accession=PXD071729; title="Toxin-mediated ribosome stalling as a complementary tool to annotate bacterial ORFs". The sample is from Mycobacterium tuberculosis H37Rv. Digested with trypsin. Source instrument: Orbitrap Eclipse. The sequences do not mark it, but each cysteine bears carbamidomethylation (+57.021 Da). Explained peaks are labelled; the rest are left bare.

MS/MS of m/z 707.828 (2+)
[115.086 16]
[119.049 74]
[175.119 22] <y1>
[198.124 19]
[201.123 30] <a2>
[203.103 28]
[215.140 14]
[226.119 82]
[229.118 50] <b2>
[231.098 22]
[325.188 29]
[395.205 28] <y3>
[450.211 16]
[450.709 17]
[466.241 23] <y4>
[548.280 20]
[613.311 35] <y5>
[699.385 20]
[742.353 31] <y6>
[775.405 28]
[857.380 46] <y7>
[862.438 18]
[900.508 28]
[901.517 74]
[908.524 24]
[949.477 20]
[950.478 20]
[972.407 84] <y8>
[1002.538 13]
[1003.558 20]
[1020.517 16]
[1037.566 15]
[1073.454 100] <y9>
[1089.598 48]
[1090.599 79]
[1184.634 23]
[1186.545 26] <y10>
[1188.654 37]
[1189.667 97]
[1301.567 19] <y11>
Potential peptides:
* LDLTDDEFAGYR | very high
Mods: none; Intensity explained: 35%; Protein's organism: Mycobacterium tuberculosis; Measured neutral mass: 1413.641 Da